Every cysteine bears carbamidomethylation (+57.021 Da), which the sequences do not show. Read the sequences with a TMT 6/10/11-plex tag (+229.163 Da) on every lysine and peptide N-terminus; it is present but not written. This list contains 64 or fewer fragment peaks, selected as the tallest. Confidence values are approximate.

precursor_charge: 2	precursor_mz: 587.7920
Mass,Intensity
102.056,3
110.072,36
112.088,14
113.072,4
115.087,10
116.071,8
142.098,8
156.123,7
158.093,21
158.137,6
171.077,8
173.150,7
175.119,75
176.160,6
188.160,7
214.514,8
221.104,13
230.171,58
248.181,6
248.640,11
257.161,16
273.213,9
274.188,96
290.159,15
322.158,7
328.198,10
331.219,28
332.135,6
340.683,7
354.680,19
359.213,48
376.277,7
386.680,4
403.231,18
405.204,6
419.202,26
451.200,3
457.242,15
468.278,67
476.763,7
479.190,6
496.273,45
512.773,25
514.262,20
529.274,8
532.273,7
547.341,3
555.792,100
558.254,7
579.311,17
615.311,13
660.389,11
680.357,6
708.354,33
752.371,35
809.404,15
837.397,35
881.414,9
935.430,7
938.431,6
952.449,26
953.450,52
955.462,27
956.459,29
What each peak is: 175.119 [y1 +R]; 274.188 [y2 +V]; 403.231 [y3 +E]; 532.273 [y4 +E]; 359.213 [b1 +E]; 496.273 [b2 +H]; 386.680 [b4++ +M(ox)E]; 451.200 [b5++ +E]; 158.093 [y1-NH3]; 257.161 [y2-NH3]; 514.262 [y4-H2O]; 752.371 [y6-CH4SO]; 579.311 [b3-CH4SO]; 708.354 [b4-CH4SO]; 837.397 [b5-CH4SO]; 331.219 [a1]; 468.278 [a2]; 615.311 [a3]; 555.792 [p-CH4SO++]; 102.056 [immonium E]; 110.072 [immonium H]; 112.088 [immonium R-NH3]; 230.171 [tag ion]
Call: EHM(ox)EEVR 99%
Modified residues: oxidation on M3 | Formula: C45[13C]4H80N13[15N]O17S | Theoretical neutral mass: 1173.5651 Da | Precursor error: +3.7 ppm | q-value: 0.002 | Neutral mass: 1173.569 Da

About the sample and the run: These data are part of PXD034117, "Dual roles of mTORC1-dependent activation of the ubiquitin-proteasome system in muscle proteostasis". Taxon: Mus musculus. Sample conditions: material: skeletal muscle. Digestion was done with trypsin. Acquisition instrument: Q Exactive HF.